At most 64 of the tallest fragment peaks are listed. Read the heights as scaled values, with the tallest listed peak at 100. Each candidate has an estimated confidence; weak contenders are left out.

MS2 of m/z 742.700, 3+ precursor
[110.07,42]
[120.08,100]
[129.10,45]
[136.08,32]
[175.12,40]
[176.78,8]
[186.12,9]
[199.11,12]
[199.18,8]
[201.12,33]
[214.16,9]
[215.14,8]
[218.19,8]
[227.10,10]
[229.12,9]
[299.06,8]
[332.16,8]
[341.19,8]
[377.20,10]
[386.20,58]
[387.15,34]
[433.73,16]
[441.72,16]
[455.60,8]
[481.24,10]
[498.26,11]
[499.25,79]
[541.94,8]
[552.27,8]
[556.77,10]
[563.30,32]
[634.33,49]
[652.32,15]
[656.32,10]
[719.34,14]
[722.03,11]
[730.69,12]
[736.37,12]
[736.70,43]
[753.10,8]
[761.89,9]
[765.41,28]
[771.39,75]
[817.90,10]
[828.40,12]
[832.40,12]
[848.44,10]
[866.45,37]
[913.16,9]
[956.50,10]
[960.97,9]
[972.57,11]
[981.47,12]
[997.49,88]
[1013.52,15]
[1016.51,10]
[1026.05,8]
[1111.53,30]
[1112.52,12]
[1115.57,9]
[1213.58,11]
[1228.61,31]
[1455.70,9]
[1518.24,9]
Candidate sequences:
1. SRGFGFITFTN(deam)PEHASVAMR	90%
2. SRGFGFITFTNPEHASVAMR via the M+1 peak	5%
Molecular formula: C99H148N28O29S | Calculated monoisotopic mass: 2225.0688 Da | Intensity explained: 65% | Bond coverage: 12 of 19 | Source protein: RNA-binding protein 3 (RBM3, P98179) | Organism: Homo sapiens
Ions assigned, assuming the first:
* 110.07 = immonium H
* 120.08 = immonium F
* 175.12 = y1
* 199.11 = internal PE-CO
* 215.14 = internal IT
* 227.10 = internal PE
* 377.20 = y3
* 386.20 = y7^2
* 433.73 = b8^2
* 441.72 = y8-H2O^2
* 498.26 = b9-H2O^2
* 499.25 = y9^2
* 556.77 = y10^2
* 563.30 = y5
* 634.33 = y6
* 652.32 = b6
* 719.34 = b13-H2O^2
* 736.70 = precursor-H2O^3
* 765.41 = b7
* 771.39 = y7
* 832.40 = b15^2
* 848.44 = b8-H2O
* 866.45 = b8
* 960.97 = b18^2
* 997.49 = y9
* 1013.52 = b9
* 1112.52 = y10
* 1213.58 = y11
* 1455.70 = b13

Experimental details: The sample comes from Homo sapiens. The sample: strain: K562; material: cytoplasmic fraction; extract: total protein; method: nanoLC-MS/MS Q Exactive Plus, data-dependent; fraction: unfractionated. Proteolysis: trypsin. Fragmentation technique: HCD.